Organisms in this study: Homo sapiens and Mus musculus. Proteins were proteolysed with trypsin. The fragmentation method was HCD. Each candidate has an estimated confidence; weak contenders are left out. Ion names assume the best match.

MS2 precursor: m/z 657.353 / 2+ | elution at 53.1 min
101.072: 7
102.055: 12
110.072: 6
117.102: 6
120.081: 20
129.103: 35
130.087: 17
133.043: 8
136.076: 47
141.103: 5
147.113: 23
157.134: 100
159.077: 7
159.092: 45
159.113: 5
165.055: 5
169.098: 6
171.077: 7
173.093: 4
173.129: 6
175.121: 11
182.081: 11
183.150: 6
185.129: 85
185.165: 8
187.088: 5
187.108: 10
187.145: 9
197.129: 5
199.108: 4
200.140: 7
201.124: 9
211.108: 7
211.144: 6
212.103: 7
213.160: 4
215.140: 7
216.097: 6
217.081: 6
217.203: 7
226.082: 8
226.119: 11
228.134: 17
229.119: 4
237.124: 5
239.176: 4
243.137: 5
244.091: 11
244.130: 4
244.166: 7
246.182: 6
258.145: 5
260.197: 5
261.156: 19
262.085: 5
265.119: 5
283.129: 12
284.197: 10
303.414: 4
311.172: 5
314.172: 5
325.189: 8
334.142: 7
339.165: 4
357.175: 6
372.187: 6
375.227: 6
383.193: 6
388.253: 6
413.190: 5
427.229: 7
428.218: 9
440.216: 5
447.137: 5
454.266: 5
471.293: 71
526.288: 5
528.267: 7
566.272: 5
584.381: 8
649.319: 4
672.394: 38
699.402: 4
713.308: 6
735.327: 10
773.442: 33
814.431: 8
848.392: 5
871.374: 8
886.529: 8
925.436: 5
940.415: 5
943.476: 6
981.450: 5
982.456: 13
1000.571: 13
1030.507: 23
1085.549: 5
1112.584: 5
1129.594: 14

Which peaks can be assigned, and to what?
  147.11 y1 +K
  261.16 y2 +N
  471.29 y4 +PI
  584.38 y5 +I
  699.40 y6 +D
  814.43 y7 +D
  943.48 y8 +E
  1030.51 y9 +S
  185.13 b2 +AL
  284.20 b3 +V
  129.10 y1-H2O
  130.09 y1-NH3
  244.13 y2-NH3
  454.27 y4-NH3
  157.13 a2
  325.19 internal-PIN
  447.14 internal-SEDD
  102.06 imm(E)

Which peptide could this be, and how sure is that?
1. ALVSEDDIPINK (confidence 99%)

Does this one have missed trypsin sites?
No site was missed.